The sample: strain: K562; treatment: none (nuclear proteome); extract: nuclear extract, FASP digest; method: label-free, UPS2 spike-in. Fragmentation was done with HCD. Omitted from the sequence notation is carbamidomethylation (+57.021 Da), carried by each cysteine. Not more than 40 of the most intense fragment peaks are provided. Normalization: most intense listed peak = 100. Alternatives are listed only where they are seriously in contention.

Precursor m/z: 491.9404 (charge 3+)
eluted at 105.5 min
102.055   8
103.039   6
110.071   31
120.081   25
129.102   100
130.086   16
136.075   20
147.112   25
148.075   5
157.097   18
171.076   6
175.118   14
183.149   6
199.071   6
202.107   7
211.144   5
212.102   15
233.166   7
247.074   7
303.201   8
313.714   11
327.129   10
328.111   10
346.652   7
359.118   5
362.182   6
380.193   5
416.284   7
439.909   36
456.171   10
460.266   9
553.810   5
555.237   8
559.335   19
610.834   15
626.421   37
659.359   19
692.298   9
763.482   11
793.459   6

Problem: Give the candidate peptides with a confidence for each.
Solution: GVPNDEVHPLLGVK
ID confidence: 0.99
Not ruled out: nothing close

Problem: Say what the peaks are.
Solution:
* 102.055 = imm(E)
* 110.071 = imm(H)
* 129.102 = a2
* 130.086 = y1-NH3
* 147.112 = y1
* 157.097 = b2
* 183.149 = internal PL-CO
* 211.144 = internal PL
* 212.102 = internal PN
* 303.201 = y3
* 313.714 = y6++
* 327.129 = internal PND
* 359.118 = internal NDE
* 416.284 = y4
* 439.909 = y12+++
* 456.171 = internal PNDE
* 553.810 = y10++
* 555.237 = internal PNDEV
* 610.834 = y11++
* 626.421 = y6
* 659.359 = y12++
* 692.298 = internal PNDEVH
* 763.482 = y7